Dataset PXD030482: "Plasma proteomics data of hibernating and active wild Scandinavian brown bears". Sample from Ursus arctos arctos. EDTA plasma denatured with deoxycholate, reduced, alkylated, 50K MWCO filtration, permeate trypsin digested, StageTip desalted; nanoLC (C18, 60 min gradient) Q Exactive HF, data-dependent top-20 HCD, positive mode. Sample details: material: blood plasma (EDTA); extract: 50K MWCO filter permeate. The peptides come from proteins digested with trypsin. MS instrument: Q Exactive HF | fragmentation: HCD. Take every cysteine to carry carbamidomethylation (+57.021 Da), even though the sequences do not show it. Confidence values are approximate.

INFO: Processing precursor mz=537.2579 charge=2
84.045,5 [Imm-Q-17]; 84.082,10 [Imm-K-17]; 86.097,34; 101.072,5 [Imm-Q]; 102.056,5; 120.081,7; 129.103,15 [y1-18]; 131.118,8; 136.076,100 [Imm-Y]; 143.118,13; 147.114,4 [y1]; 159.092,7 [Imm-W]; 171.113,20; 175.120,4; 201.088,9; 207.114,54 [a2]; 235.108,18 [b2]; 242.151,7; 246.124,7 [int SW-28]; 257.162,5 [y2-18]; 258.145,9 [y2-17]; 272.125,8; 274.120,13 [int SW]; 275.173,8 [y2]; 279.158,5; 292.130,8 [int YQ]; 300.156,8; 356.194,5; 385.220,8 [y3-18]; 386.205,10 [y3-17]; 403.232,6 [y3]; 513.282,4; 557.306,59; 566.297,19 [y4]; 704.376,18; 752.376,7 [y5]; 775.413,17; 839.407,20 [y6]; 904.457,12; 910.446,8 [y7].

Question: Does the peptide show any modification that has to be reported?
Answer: No, none.

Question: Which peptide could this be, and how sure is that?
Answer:
- YASWYQQK (secure, 99%)

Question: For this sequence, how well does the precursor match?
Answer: Calc. m/z 537.2562, error +3.2 ppm.

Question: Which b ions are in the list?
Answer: b2.